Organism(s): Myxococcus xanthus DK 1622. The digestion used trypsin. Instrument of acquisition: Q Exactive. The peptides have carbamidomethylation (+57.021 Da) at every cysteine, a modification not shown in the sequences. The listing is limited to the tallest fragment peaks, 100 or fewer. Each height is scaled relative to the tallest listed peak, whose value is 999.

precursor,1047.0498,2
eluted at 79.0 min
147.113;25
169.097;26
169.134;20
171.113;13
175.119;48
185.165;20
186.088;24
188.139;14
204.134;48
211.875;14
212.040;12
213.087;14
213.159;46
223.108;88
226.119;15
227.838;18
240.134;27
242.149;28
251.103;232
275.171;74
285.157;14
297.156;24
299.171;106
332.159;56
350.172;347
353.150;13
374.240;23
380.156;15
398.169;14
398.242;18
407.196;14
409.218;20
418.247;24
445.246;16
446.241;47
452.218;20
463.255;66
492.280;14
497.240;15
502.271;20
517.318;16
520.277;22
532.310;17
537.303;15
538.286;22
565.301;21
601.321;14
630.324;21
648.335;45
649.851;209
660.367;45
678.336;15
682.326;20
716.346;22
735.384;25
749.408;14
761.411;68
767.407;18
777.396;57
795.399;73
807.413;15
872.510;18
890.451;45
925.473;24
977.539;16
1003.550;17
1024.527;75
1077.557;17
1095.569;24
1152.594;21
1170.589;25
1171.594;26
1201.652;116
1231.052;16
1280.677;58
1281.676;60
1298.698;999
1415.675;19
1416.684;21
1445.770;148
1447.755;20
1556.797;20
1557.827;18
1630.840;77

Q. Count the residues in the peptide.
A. Peptide length = 20 residues.

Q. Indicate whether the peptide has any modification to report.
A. No, nothing to report.

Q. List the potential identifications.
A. SYVLGQFPPTLETGTQVAGK, very strong, 99%

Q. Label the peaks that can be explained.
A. 147.113 = y1 | 204.134 = y2 | 275.171 = y3 | 374.240 = y4 | 660.367 = y7 | 761.411 = y8 | 890.451 = y9 | 1003.550 = y10 | 502.271 = y10²⁺ | 1201.652 = y12 | 601.321 = y12²⁺ | 1298.698 = y13 | 649.851 = y13²⁺ | 1445.770 = y14 | 1630.840 = y16 | 251.103 = b2 | 350.172 = b3 | 463.255 = b4 | 520.277 = b5 | 648.335 = b6 | 795.399 = b7 | 1280.677 = y13-H2O | 1281.676 = y13-NH3 | 1556.797 = y15-NH3 | 807.413 = y16-NH3²⁺ | 332.159 = b3-H2O | 445.246 = b4-H2O | 630.324 = b6-H2O | 777.396 = b7-H2O | 223.108 = a2 | 492.280 = a5 | 767.407 = a7 | 171.113 = int(LG) | 185.165 = int(VL-CO) | 186.088 = int(GQ) | 213.159 = int(VL) | 299.171 = int(LGQ) | 398.242 = int(VLGQ) | 446.241 = int(LGQF) | 538.286 = int(PPTLE)

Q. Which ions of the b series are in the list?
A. b2, b3, b4, b5, b6 and b7.

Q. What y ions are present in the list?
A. y1, y2, y3, y4, y7, y8, y9, y10, y12, y13, y14 and y16.

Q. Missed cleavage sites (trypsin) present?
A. Zero missed sites.